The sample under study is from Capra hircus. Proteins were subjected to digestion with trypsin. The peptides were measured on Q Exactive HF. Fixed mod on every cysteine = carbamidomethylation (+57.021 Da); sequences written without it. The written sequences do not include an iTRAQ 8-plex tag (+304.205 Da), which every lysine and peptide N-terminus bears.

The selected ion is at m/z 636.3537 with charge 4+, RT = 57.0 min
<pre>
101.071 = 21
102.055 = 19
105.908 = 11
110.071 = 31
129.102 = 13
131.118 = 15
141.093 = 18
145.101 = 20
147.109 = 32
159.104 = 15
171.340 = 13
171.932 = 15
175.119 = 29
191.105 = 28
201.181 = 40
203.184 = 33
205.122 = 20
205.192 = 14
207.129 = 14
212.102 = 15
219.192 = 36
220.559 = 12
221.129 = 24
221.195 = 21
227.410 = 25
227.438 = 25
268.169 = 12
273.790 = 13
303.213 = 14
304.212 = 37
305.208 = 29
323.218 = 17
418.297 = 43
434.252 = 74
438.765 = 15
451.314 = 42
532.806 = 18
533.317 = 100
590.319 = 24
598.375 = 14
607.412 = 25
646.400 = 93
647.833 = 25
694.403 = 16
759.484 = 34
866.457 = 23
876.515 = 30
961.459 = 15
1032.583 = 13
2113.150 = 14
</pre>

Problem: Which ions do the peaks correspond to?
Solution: y1 +R (175.119); y2 +K (607.412); y2²⁺ (304.212); y5 +PGD (876.515); y5²⁺ (438.765); y7²⁺ +TS (532.806); y8²⁺ +D (590.319); y9²⁺ +D (647.833); b1 +E (434.252); b2 +V (533.317); b3 +L (646.400); b4 +L (759.484); imm(Q) (101.071); imm(E) (102.055); cleaved tag (305.208)

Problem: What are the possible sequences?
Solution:
1. EVLLQTFLDDTSPGDKR | almost certain

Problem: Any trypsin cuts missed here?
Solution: After K16; 1 in total.

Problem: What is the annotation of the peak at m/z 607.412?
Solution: That's y2 at m/z 607.412, in other words the last 2 residues (KR), charge 1+.

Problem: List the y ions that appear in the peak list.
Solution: y1, y2, y5, y7, y8 and y9.